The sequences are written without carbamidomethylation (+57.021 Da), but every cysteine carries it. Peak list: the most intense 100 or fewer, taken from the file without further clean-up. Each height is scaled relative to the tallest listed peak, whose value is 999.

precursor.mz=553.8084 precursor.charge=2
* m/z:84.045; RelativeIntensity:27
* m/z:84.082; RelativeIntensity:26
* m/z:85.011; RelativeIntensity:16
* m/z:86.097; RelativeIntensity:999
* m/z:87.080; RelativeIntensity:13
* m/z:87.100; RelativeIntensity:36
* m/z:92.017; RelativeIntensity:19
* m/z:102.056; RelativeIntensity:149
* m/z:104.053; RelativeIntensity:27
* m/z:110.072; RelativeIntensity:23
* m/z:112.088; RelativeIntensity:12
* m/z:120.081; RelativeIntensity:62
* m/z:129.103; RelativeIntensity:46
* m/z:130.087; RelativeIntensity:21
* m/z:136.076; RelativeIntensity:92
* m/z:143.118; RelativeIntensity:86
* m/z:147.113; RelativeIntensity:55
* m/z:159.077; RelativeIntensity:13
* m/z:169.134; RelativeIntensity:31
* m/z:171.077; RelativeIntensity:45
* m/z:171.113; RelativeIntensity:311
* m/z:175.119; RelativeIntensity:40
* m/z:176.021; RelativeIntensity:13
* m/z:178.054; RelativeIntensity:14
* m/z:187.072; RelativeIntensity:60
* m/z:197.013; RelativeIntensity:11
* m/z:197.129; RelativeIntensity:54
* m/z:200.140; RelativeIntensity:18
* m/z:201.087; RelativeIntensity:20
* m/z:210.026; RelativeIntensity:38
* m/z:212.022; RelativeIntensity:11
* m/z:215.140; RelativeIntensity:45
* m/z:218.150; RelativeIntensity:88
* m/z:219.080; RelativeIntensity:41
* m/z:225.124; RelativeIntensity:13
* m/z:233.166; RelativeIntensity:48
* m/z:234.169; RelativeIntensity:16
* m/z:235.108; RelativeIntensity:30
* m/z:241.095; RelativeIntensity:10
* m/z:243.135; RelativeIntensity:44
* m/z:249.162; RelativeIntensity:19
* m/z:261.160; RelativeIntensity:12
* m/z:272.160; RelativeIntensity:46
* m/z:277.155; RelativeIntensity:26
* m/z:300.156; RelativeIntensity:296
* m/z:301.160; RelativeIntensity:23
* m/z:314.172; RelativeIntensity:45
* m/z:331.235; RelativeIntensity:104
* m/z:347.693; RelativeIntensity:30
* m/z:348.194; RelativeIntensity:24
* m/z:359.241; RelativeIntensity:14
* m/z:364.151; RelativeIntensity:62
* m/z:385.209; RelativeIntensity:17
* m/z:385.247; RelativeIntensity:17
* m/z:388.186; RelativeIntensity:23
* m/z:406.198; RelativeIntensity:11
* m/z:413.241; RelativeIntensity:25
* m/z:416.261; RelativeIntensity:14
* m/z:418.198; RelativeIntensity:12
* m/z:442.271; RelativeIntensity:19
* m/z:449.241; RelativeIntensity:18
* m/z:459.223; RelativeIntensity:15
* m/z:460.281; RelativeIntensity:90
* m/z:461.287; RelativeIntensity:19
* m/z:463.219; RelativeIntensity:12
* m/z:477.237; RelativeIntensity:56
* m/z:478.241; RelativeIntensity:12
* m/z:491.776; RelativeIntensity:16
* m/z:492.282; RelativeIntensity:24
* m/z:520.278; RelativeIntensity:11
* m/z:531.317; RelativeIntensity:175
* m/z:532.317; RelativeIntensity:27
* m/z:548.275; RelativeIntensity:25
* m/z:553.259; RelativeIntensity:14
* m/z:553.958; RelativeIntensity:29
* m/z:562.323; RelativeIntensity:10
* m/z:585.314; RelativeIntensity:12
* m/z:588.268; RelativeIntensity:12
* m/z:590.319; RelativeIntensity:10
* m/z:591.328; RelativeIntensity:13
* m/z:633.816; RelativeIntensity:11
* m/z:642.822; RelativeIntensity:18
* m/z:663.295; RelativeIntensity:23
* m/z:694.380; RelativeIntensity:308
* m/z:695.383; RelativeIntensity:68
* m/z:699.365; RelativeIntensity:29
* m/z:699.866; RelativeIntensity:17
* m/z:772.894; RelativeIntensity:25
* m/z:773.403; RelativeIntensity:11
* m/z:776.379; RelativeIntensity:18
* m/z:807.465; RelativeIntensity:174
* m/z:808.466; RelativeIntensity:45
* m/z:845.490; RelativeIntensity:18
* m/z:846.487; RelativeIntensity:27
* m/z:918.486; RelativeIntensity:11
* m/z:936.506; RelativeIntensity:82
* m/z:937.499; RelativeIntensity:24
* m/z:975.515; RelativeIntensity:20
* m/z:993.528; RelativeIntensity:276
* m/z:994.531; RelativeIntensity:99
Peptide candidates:
1. LGELYAELAK, probability 99%
Formula: C51H83N11O16 | Theoretical neutral mass: 1105.6019 Da | Mass error: +0.3 ppm | Explained intensity: 81% | Bond coverage: 9 of 9 | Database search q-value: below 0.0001 | Order taken from the database: none
Fragment ions: E-H2O immonium at 84.045, K-NH3 immonium at 84.082, L/I immonium at 86.097, L/I immonium isotope at 87.100, E immonium at 102.056, y1-H2O at 129.103, y1-NH3 at 130.087, Y immonium at 136.076, a2 at 143.118, y1 at 147.113, int. GE-CO at 159.077, b2 at 171.113, int. GE at 187.072, y2-H2O at 200.140, int. AE at 201.087, int. EL-CO at 215.140, y2 at 218.150, int. EL-H2O at 225.124, int. YA at 235.108, int. EL at 243.135, int. LY-CO at 249.162, a3 at 272.160, int. LY at 277.155, b3 at 300.156, b3 isotope at 301.160, int. AEL at 314.172, y3 at 331.235, y6 2+ at 347.693, int. LYA at 348.194, int. YAE at 364.151, int. AELA at 385.209, a4 at 385.247, int. ELY-H2O at 388.186, int. ELY at 406.198, b4 at 413.241, y4-H2O at 442.271, y4 at 460.281, y4 isotope at 461.287, int. GELY at 463.219, int. ELYA at 477.237, int. ELYA isotope at 478.241, y5 at 531.317, y5 isotope at 532.317, y6 at 694.380, y6 isotope at 695.383, b7 at 776.379, y7 at 807.465, y7 isotope at 808.466, y8 at 936.506, y9-H2O at 975.515, y9 at 993.528, y9 isotope at 994.531

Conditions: Protein digestion was performed with trypsin. Analysis was carried out on Q Exactive.